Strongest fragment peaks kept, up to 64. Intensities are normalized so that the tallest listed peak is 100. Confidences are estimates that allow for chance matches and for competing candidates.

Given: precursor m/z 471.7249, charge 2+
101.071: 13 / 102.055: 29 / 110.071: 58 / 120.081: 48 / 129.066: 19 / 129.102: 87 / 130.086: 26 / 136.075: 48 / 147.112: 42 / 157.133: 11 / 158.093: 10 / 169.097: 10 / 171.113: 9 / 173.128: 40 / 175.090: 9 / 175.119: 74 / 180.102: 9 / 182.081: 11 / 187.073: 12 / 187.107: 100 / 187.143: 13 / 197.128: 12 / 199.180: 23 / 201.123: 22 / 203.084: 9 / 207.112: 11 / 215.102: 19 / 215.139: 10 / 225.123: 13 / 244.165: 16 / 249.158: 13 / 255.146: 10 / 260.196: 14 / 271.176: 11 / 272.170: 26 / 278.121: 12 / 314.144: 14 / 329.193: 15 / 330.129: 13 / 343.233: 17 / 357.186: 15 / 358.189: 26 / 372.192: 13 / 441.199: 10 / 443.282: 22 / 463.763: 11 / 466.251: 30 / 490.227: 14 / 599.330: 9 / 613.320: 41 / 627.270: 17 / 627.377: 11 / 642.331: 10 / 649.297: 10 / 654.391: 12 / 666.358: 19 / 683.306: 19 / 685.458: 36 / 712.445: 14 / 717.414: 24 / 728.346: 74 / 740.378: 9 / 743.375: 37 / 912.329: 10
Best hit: DVDFGHPR
Estimated probability: 99%
Could also be: none found
Formula: C41H59N13O13
Calculated mass: 941.4355 Da
Share of listed intensity explained: 35%
Cleavages seen: 5 of 7
Protein: Soluble pyridine nucleotide transhydrogenase (sthA, P50529)
Protein's organism: Vibrio cholerae
Neutral mass: 941.435 Da
Residues whose order the peaks leave open: D1-V2, G5-H6
Fragment ions:
187.107,a2
175.119,y1
728.346,y6
110.071,Imm-H
120.081,Imm-F
613.320,y5
466.251,y4
272.170,y2
215.102,b2
330.129,b3
255.146,y2-NH3
158.093,y1-NH3

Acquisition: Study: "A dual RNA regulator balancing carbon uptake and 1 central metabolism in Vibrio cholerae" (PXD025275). Sample origin: Vibrio cholerae O1 biovar El Tor str. N16961. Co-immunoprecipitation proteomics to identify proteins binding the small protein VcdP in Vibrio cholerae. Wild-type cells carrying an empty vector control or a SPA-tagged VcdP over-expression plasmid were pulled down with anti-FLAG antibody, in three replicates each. The sample: material: cell lysate immunoprecipitate; genotype: wild type with empty vector control; treatment: anti-FLAG pull-down; medium: LB; time: mid-log phase. The proteins were cleaved with trypsin. Fragmentation: HCD; instrument: Q Exactive Plus.